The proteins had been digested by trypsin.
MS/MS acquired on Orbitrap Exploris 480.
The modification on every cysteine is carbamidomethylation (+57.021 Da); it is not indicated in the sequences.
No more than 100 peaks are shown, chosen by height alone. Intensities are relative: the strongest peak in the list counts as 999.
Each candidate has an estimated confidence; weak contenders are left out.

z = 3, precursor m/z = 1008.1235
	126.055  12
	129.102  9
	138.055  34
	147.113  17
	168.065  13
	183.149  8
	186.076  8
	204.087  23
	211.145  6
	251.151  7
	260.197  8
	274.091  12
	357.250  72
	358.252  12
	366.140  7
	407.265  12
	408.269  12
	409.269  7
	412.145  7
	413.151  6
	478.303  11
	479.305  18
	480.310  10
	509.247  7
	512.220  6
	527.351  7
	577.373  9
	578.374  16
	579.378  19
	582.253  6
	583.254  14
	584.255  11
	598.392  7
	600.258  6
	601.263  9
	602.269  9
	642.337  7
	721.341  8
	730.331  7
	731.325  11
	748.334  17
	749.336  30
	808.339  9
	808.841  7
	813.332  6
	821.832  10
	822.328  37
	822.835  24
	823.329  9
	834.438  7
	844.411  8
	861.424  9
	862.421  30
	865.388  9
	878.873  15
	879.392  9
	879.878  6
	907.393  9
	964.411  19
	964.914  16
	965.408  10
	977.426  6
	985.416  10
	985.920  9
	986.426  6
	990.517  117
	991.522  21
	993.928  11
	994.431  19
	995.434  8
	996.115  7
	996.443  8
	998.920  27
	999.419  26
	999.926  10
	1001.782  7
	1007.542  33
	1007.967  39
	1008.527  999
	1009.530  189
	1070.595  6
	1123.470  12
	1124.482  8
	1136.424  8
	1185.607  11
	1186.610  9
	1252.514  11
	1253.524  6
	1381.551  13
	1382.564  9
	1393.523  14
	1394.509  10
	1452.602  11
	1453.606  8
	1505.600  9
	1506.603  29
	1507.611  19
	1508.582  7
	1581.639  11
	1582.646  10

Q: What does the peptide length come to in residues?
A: It contains 26 residues.

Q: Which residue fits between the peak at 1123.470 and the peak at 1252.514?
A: Gap of 129.044 observed, consistent with residue mass 129.043 for glutamate (E).

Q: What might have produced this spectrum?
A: VRFDMSEEEEEAEQQDNTQEAGIPLK [very high, 99%]

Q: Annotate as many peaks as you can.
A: {"147.113": "y1", "260.197": "y2", "357.250": "y3", "527.351": "y5", "598.392": "y6", "1070.595": "y10", "1185.607": "y11", "865.388": "b7", "994.431": "b8", "1123.470": "b9", "1252.514": "b10", "1381.551": "b11", "1452.602": "b12", "1581.639": "b13", "129.102": "y1-H2O", "358.252": "y3+i", "995.434": "b8+i", "996.443": "b8+2i", "1124.482": "b9+i", "1186.610": "y11+i", "1253.524": "b10+i", "1382.564": "b11+i", "1453.606": "b12+i", "1582.646": "b13+i"}

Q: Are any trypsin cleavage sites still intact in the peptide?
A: No cut occurred after R2, so the count is 1.